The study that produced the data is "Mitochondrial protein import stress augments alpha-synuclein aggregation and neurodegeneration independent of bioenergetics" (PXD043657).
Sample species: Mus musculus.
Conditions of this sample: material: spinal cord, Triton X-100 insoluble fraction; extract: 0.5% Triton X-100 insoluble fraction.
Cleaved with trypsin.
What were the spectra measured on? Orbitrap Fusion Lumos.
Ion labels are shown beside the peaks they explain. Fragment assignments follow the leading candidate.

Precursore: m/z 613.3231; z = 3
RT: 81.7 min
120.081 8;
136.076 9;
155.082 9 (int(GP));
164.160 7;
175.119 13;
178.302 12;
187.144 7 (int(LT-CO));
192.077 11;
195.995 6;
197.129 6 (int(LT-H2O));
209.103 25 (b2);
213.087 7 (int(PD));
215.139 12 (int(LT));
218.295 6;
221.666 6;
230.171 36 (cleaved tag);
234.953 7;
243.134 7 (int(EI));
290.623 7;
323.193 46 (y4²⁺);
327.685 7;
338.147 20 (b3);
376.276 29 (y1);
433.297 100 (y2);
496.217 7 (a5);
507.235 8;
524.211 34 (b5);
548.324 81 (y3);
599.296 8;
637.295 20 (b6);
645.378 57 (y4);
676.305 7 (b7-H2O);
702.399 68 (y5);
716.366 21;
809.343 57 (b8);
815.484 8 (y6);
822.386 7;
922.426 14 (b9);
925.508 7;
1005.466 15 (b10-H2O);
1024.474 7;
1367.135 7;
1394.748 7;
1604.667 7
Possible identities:
1) AHEGEIGDLTLGPDGK[TMT6plex] - 99%
Elemental formula: C76[13C]4H129N20[15N]O28
Bonds covered: 12 of 15
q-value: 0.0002
From protein: Guanine nucleotide-exchange factor SEC12 (Preb, Q9WUQ2)
Position in protein: 194-209
Organism: Mus musculus
Neutral mass: 1836.947 Da